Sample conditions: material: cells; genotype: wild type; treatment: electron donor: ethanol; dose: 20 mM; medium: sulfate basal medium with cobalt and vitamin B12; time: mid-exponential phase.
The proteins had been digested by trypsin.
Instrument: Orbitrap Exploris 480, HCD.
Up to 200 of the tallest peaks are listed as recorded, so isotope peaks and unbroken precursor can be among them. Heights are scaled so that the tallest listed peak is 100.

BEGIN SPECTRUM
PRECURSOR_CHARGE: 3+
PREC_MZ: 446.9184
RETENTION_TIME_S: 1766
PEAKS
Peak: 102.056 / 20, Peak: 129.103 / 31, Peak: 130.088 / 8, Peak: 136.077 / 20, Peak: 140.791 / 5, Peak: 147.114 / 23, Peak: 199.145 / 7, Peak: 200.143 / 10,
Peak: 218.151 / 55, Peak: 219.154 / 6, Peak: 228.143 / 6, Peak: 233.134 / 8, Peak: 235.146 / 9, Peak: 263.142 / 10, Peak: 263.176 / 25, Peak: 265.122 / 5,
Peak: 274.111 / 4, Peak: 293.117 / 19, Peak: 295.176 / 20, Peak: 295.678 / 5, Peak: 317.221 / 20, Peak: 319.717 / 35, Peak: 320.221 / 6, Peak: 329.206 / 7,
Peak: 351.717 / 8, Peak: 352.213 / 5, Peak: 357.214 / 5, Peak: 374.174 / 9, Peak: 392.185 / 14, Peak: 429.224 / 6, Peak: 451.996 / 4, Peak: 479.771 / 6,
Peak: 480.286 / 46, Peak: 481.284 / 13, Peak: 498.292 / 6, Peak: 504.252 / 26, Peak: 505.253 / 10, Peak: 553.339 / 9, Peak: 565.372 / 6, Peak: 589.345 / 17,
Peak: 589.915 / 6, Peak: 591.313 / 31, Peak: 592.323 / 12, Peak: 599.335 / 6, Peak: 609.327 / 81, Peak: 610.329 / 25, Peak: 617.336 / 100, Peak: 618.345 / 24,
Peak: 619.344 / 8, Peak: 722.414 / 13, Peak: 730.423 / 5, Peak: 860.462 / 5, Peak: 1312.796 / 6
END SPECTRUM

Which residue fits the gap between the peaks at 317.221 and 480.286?
A difference of 163.065 is observed; it matches tyrosine (Y), residue mass 163.063.

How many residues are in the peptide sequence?
It contains 11 residues.

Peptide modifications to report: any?
Yes, report oxidation on M1.

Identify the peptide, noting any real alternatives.
M[+15.9949]LKDLIEYVAK (prob. 0.99)

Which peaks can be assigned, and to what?
617.336 -> b5 | 609.327 -> y5 | 218.151 -> y2 | 480.286 -> y4 | 591.313 -> y5-H2O | 129.103 -> y1-H2O | 504.252 -> b4 | 610.329 -> y5 iso1 | 618.345 -> b5 iso1 | 147.114 -> y1 | 136.077 -> immonium Y | 317.221 -> y3 | 102.056 -> immonium E | 293.117 -> int(EY) | 589.345 -> a5 | 392.185 -> int(EYV) | 722.414 -> y6 | 481.284 -> y4 iso1 | 200.143 -> y2-H2O | 263.142 -> int(YV) | 505.253 -> b4 iso1 | 553.339 -> b5-CH4SO | 374.174 -> int(EYV-H2O) | 235.146 -> int(YV-CO) | 233.134 -> a2 | 130.088 -> y1-NH3 | 619.344 -> b5 iso2 | 219.154 -> y2 iso1 | 265.122 -> int(EY-CO) | 357.214 -> int(LKD) | 730.423 -> b6

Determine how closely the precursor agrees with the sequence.
The deviation from the calculated m/z of 446.9161 is +5.1 ppm.

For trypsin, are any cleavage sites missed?
1 left uncut: after K3.

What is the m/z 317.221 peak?
m/z 317.221 corresponds to y3, i.e. the last 3 residues (VAK), charge 1+.